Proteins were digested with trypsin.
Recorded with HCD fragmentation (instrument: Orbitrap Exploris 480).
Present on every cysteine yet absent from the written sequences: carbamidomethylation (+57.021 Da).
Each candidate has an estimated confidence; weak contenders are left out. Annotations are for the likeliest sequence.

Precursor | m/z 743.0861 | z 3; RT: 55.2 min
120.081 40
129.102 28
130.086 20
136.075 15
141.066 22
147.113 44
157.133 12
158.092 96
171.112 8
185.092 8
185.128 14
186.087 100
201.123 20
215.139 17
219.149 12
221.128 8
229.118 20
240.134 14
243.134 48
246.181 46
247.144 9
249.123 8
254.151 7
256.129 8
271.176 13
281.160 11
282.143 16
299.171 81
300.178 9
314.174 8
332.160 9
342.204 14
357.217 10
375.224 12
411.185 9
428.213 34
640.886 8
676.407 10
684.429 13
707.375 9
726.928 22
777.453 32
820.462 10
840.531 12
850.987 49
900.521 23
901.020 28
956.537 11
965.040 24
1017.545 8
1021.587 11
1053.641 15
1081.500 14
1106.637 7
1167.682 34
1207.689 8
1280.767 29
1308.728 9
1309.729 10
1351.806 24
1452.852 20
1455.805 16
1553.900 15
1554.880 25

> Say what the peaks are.
186.087 -> b2, 158.092 -> a2, 299.171 -> b3, 850.987 -> y15²⁺, 243.134 -> int. LE, 246.181 -> y2, 147.113 -> y1, 120.081 -> Imm-F, 428.213 -> b4, 1167.682 -> y10, 777.453 -> y14²⁺, 1280.767 -> y11, 901.020 -> y16²⁺ 13C, 129.102 -> y1-H2O, 965.040 -> y17²⁺, 1351.806 -> y12, 900.521 -> y16²⁺, 726.928 -> y13²⁺, 1452.852 -> y13, 201.123 -> int. EV-CO, 130.086 -> y1-NH3, 229.118 -> int. EV, 215.139 -> int. LE-CO, 282.143 -> b3-NH3, 1553.900 -> y14, 1053.641 -> y9, 342.204 -> int. LEV, 185.128 -> int. AL, 684.429 -> y6, 271.176 -> a3, 840.531 -> y7, 157.133 -> int. AL-CO, 375.224 -> y3, 219.149 -> int. VF-CO, 281.160 -> b3-H2O, 1021.587 -> y18²⁺, 956.537 -> y17-NH3²⁺, 676.407 -> y12²⁺, 357.217 -> y3-H2O, 247.144 -> int. VF, 411.185 -> b4-NH3, 249.123 -> int. FT, 221.128 -> int. FT-CO, 640.886 -> y11²⁺

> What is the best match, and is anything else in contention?
NALEVFTTALNNVRPLVEVK 0.99

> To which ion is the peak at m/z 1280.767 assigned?
At m/z 1280.767 the ion is y11, which denotes the last 11 residues (LNNVRPLVEVK), charge 1+.

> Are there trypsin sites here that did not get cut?
Count: 0.

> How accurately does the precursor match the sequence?
Against the calculated m/z of 743.0863, the error is -0.3 ppm.